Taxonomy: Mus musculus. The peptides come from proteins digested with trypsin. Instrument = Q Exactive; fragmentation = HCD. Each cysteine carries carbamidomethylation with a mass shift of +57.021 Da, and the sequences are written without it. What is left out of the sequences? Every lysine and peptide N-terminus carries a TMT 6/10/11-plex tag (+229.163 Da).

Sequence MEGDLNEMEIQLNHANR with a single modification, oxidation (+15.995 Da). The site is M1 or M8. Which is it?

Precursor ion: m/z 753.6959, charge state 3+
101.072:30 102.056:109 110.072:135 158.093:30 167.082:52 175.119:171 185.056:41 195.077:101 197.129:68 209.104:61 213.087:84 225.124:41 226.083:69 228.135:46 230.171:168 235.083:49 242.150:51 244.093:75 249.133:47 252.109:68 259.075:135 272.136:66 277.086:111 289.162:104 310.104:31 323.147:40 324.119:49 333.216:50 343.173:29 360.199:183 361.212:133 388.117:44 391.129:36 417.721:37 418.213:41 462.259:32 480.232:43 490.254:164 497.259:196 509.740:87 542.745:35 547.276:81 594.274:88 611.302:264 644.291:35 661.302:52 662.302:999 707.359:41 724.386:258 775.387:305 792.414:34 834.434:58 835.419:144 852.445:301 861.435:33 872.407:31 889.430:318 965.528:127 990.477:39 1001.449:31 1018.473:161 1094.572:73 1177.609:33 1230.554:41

Placement on M8 fits b4 at 662.302, b5 at 775.387 and b6 at 889.430; placement on M1 does not. The modification resides on M8; written in full, MEGDLNEM[+15.9949]EIQLNHANR.

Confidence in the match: 99%
Explained peaks: 175.119 y1 | 289.162 y2 | 360.199 y3 | 497.259 y4 | 249.133 y4(2+) | 611.302 y5 | 724.386 y6 | 852.445 y7 | 965.528 y8 | 1094.572 y9 | 361.212 b1 | 490.254 b2 | 547.276 b3 | 662.302 b4 | 775.387 b5 | 889.430 b6 | 1018.473 b7 | 158.093 y1-NH3 | 272.136 y2-NH3 | 343.173 y3-NH3 | 480.232 y4-NH3 | 594.274 y5-NH3 | 707.359 y6-NH3 | 835.419 y7-NH3 | 418.213 y7-NH3(2+) | 1177.609 y10-CH4SO | 644.291 b4-H2O | 872.407 b6-NH3 | 1001.449 b7-NH3 | 1230.554 b9-CH4SO | 333.216 a1 | 462.259 a2 | 861.435 a6 | 990.477 a7 | 209.104 HA internal | 226.083 NE-H2O internal | 228.135 LN internal | 242.150 IQ internal | 244.093 NE internal | 252.109 NH internal | 259.075 EM[+15.9949]-H2O internal | 277.086 EM[+15.9949] internal | 323.147 NHA internal | 391.129 NEM[+15.9949] internal | 101.072 immonium Q | 102.056 immonium E | 110.072 immonium H | 230.171 whole tag